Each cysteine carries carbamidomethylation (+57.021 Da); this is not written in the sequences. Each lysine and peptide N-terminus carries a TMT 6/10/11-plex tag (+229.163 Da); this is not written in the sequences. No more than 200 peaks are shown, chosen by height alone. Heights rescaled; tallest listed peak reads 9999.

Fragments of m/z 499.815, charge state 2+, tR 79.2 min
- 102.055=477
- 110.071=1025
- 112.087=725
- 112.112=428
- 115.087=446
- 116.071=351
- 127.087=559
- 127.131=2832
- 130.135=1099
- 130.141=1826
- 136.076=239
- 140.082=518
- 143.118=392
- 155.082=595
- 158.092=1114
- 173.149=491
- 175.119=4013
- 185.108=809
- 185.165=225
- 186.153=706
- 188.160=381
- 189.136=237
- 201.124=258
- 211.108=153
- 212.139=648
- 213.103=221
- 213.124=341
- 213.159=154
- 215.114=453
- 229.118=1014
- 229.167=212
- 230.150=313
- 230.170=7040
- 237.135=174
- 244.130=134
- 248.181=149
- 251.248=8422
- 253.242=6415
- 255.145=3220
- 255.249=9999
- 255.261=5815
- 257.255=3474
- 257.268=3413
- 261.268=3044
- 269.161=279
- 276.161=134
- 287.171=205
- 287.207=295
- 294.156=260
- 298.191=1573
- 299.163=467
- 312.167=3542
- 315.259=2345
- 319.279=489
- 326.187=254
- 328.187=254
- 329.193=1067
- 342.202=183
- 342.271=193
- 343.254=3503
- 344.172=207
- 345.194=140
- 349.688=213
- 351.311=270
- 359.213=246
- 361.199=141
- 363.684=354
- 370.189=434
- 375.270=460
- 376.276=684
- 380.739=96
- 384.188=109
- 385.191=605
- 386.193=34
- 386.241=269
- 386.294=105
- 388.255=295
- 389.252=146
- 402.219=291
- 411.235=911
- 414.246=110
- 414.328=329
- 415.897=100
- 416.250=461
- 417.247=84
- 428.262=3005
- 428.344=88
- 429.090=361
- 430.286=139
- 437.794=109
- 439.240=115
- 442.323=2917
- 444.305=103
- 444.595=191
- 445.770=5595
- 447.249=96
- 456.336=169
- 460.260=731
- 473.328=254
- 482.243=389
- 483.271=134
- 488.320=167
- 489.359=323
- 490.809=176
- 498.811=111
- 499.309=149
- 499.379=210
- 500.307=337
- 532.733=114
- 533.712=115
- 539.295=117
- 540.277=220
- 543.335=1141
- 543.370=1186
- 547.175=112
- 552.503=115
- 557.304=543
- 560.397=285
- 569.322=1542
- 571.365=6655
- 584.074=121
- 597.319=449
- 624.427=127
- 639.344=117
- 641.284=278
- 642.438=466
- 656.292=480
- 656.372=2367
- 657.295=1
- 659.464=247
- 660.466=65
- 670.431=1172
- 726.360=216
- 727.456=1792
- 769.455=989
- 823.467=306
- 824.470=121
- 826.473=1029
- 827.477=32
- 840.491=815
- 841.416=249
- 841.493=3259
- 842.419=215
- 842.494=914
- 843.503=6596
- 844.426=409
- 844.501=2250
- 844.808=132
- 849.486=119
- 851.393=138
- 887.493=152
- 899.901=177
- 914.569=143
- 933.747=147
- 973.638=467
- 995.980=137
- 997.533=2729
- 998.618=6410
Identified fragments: 175.119 -> y1 +R, 329.193 -> y3 +GP, 428.262 -> y4 +V, 557.304 -> y5 +E, 656.372 -> y6 +V, 343.254 -> b1 +I, 442.323 -> b2 +V, 571.365 -> b3 +E, 670.431 -> b4 +V, 727.456 -> b5 +G, 158.092 -> y1-NH3, 255.145 -> y2-NH3, 312.167 -> y3-NH3, 411.235 -> y4-NH3, 539.295 -> y5-H2O, 540.277 -> y5-NH3, 639.344 -> y6-NH3, 315.259 -> a1, 414.328 -> a2, 543.370 -> a3, 642.438 -> a4, 490.809 -> prec-H2O++, 998.618 -> prec, 328.187 -> int. VEV, 102.055 -> E immonium, 112.087 -> R-NH3 immonium, 230.170 -> intact tag, 127.131 -> tag reporter, 130.135 -> tag reporter, 130.141 -> tag reporter
Top hit: IVEVGPR
Posterior probability: 0.99
Competing matches: none
Chemical formula: C42[13C]4H80N11[15N]O12
Matched intensity: 38%
Cleavages seen: 6 of 6

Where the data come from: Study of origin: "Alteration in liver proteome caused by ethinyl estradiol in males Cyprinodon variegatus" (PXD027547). This one is from Cyprinodon variegatus. Conditions of this sample: run type: fraction series; material: liver; sex: male; TMT mix: 5 ethinyl estradiol 100 ng/L pools and 5 solvent control (DMSO) pools; time: 7 days exposure. Digested with trypsin. Data were collected on LTQ Orbitrap Elite.